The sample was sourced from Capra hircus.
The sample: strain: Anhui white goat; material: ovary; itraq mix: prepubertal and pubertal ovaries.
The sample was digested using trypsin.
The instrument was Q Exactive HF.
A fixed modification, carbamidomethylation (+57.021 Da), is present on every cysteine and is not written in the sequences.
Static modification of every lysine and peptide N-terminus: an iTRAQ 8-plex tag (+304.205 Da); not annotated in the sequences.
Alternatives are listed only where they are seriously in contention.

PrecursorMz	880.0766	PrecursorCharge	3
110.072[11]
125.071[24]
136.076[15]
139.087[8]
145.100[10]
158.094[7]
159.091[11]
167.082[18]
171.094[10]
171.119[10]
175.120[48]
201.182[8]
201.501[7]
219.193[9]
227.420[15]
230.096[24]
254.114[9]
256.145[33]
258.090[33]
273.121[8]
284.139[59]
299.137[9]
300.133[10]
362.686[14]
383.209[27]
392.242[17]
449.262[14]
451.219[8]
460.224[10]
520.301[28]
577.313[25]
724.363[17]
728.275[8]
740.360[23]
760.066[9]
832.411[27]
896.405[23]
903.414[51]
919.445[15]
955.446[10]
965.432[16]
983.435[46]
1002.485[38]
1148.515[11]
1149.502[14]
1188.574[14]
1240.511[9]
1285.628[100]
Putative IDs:
1. SGAGM[Oxidation]GDSPCIPWVYYSTVDR (confident, 99%)
Modifications: oxidation on M5
Elemental formula: C108[13C]7H172N29[15N]O37S2
Mass error: -2.5 ppm
Share of listed intensity explained: 74%
Measured neutral mass: 2637.208 Da
Identified fragments:
136.076 imm(Y)
158.094 y1-NH3+
159.091 imm(W)
175.120 y1+
230.096 internal PC-CO
256.145 internal PW-CO
258.090 internal PC
273.121 y2-NH3+
284.139 internal PW
383.209 internal PWV
392.242 b1+
449.262 b2+
451.219 internal YSTV
520.301 b3+
724.363 b5+
740.360 y6+
832.411 b7-CH4SO+
896.405 b7+
903.414 y7+
919.445 b8-CH4SO+
955.446 a8+
965.432 b8-H2O+
983.435 b8+
1002.485 y8+
1188.574 y9+
1240.511 b10+
1285.628 y10+